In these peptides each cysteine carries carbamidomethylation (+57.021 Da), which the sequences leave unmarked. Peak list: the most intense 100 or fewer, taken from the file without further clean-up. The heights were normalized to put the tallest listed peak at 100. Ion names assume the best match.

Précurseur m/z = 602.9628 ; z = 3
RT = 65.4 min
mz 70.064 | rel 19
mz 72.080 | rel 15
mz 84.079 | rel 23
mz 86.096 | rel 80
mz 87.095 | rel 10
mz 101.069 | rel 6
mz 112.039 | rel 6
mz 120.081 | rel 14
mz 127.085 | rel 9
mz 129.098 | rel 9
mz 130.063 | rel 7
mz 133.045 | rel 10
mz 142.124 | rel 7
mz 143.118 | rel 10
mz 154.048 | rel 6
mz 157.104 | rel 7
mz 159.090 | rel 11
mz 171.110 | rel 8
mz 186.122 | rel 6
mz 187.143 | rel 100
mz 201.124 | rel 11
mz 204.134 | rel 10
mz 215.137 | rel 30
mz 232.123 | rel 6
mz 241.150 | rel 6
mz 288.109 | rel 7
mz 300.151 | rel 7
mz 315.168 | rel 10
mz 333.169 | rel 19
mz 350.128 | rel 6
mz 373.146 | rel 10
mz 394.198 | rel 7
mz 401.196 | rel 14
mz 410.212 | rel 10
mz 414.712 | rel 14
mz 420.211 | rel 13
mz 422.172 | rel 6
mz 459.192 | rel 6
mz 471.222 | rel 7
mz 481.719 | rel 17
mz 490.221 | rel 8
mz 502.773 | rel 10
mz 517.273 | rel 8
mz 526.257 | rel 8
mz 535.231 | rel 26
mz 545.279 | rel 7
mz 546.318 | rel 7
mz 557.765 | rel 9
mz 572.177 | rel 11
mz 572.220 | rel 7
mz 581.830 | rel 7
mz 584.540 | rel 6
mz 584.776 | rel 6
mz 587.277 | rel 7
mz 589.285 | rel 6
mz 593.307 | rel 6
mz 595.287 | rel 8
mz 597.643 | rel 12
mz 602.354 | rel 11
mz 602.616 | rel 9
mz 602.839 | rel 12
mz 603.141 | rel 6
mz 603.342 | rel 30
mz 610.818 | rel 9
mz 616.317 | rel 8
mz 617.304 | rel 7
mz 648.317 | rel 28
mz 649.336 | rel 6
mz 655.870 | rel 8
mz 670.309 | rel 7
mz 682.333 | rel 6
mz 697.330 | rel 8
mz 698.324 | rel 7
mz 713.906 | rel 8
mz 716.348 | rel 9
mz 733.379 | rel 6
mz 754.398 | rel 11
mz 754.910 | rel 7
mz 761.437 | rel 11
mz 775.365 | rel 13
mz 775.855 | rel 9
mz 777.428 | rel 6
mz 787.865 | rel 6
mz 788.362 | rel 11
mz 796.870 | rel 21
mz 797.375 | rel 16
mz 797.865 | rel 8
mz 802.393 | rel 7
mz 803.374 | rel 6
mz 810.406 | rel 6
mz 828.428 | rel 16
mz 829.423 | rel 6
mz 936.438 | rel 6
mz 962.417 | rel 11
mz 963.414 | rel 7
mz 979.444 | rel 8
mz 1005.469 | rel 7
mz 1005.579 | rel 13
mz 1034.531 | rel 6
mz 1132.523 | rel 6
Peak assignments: 84.079 = imm K-NH3, 86.096 = imm L/I, 159.090 = imm W, 186.122 = y2-H2O, 187.143 = a2, 204.134 = y2, 215.137 = b2, 300.151 = internal-LGE, 315.168 = y3-H2O, 333.169 = y3, 373.146 = internal-GEW, 401.196 = b4, 410.212 = y7^2, 420.211 = y4, 481.719 = y8-NH3^2, 490.221 = y8^2, 535.231 = y5, 587.277 = b5, 648.317 = y6, 697.330 = b7-H2O, 787.865 = y14-H2O^2, 788.362 = y14-NH3^2, 796.870 = y14^2, 797.375 = y14^2 iso1, 802.393 = y7-NH3, 810.406 = b8-H2O, 828.428 = b8, 962.417 = y8-NH3, 963.414 = y8-NH3 iso1, 979.444 = y8, 1132.523 = y10-NH3
ID: TLGEWAGLCK[Carbamyl]IDSEGK
Match probability: 0.90
Competing matches: none in contention
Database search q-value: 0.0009; Residues whose order the peaks leave open: T1-L2, G3-E4, A6-L8, G15-K16

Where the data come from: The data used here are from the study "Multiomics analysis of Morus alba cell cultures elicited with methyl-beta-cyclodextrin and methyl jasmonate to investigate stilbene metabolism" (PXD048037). The sample analysed here came from Morus alba. Lyophilized cells washed, phenol protein extraction, methanol/ammonium acetate precipitation, trypsin digestion, C18 cleanup; Agilent 1290 UHPLC with AdvanceBio Peptide mapping column, 3-40% ACN gradient, 6550 iFunnel Q-TOF, Auto MS/MS top 20, label-free. Sample conditions: material: suspension culture cells; extract: total protein, phenol extraction, tryptic digest. Proteolytic enzyme: trypsin. Instrument: 6550 iFunnel Q-TOF LC/MS (fragmentation by CID).